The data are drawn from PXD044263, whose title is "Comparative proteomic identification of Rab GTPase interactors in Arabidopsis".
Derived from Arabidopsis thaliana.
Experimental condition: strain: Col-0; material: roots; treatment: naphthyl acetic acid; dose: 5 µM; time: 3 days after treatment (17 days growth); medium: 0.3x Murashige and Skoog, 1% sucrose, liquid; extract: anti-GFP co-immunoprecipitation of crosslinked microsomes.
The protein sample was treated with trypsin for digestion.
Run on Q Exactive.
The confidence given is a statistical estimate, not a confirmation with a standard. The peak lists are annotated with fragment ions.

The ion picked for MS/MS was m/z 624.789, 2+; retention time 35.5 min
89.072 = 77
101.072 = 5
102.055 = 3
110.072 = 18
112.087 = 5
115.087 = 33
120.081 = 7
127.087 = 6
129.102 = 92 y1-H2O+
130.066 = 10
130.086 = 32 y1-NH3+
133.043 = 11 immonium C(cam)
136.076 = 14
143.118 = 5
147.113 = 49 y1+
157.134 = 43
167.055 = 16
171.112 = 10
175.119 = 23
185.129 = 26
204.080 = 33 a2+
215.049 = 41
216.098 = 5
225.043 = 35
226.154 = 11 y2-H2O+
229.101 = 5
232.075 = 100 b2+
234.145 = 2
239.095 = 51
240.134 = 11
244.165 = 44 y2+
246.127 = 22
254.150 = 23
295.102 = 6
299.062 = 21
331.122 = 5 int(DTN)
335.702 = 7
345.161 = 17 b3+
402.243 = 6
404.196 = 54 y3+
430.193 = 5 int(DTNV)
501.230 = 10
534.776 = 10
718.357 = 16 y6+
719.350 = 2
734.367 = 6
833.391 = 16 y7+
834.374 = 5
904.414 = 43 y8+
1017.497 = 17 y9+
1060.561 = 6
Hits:
#1 AC[Carbamidomethyl]LADTNVC[Carbamidomethyl]PK [99%]
PTMs: carbamidomethylation on C2 and carbamidomethylation on C9 | Share of listed intensity explained: 49% | Bonds covered: 7 of 10 | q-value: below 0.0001